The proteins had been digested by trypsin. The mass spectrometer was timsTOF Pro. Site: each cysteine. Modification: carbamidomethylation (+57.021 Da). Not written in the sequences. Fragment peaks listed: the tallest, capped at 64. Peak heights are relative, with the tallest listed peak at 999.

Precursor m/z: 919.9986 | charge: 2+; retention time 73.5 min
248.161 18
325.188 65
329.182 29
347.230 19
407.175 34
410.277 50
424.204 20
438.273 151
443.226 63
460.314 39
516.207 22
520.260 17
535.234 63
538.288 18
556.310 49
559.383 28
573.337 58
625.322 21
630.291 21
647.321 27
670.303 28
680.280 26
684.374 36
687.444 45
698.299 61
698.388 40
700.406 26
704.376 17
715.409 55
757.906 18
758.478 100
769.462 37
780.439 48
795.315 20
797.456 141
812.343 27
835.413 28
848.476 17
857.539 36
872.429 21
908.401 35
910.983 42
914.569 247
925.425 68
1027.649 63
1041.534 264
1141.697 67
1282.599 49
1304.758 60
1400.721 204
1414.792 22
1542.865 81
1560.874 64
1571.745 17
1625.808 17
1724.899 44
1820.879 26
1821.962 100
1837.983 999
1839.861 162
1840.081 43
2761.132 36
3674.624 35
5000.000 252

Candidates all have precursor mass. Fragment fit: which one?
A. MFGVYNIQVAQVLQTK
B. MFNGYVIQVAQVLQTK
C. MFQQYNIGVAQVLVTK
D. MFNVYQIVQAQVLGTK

It is C, MFQQYNIGVAQVLVTK. b and y ions that find a matching peak: 2 for A, 2 for B, 16 for C and 2 for D.

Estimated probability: 99%
What each peak is: 248.161 is y_2, 347.230 is y_3, 460.314 is y_4, 559.383 is y_5, 687.444 is y_6, 758.478 is y_7, 914.569 is y_9, 1027.649 is y_10, 1141.697 is y_11, 1304.758 is y_12, 1560.874 is y_14, 407.175 is b_3, 535.234 is b_4, 698.299 is b_5, 812.343 is b_6, 925.425 is b_7, 1542.865 is y_14-H2O, 795.315 is b_6-NH3, 908.401 is b_7-NH3, 670.303 is a_5